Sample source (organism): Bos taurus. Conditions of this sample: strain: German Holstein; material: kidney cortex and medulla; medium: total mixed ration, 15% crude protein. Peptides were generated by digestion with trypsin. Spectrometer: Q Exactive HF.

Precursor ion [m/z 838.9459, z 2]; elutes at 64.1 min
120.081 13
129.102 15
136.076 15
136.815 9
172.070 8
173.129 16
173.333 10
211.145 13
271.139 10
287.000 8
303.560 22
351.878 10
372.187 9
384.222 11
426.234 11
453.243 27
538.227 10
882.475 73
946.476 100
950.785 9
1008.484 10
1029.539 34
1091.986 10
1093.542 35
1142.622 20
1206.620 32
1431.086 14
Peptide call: SINGVLFPGGSVNLM[+15.9949]R
Certainty: high, 90%
Modified residues: oxidation on M15
Molecular formula: C73H121N21O22S
Theoretical neutral mass: 1675.8716 Da
Backbone bonds with an ion: 5 of 15
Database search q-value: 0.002
Measured neutral mass: 1675.877 Da
Peak labels:
946.476 y9
882.475 y9-CH4SO
1093.542 y10
1029.539 b11
1206.620 y11
453.243 b5-H2O
1142.622 y11-CH4SO
173.129 a2
120.081 imm. F
384.222 INGV internal
271.139 NGV internal
372.187 b4
172.070 NG internal